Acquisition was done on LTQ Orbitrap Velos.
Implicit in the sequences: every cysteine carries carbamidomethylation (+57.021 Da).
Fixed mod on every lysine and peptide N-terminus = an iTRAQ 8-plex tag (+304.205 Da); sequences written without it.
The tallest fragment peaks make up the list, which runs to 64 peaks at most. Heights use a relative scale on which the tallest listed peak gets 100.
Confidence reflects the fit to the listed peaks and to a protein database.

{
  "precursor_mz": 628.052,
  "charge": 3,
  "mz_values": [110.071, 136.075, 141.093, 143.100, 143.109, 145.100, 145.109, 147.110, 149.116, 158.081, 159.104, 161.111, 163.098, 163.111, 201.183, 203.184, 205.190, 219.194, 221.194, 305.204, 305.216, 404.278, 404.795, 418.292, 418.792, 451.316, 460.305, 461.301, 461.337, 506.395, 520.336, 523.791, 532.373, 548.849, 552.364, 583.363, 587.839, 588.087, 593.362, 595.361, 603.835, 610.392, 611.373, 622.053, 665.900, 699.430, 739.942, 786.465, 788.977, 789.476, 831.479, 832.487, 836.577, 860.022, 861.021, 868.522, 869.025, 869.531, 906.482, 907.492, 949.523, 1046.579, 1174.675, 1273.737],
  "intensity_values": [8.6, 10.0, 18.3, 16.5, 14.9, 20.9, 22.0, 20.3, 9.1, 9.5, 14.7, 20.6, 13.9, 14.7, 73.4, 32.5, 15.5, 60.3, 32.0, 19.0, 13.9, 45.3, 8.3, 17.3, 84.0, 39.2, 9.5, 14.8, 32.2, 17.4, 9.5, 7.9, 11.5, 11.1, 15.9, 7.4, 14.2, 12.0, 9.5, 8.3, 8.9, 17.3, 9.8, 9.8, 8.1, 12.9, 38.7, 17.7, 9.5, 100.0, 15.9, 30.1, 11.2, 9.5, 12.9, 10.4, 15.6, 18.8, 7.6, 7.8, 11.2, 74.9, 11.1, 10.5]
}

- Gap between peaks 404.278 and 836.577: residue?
  The observed gap, 432.299, agrees with the residue mass of lysine (K) with an iTRAQ 8-plex tag, 432.300.

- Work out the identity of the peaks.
  - y1, 451.316
- y2, 552.364
- y3, 699.430
- y4, 786.465
- y5, 949.523
- y6, 1046.579
- y6^2+, 523.791
- y7^2+, 739.942
- b1, 404.278
- b2, 836.577
- b2^2+, 418.792
- b4^2+, 548.849
- b6^2+, 665.900
- b5-H2O^2+, 583.363
- parent-H2O^3+, 622.053
- imm. Y, 136.075
- tag ion, 305.216

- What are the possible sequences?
  1. VKPYSFTK: 0.99

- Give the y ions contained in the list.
  y1, y2, y3, y4, y5, y6 and y7.

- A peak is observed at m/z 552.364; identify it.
  m/z 552.364 represents y2, namely the last 2 residues (TK), charge 1+.

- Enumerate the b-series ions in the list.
  b1, b2, b4 and b6.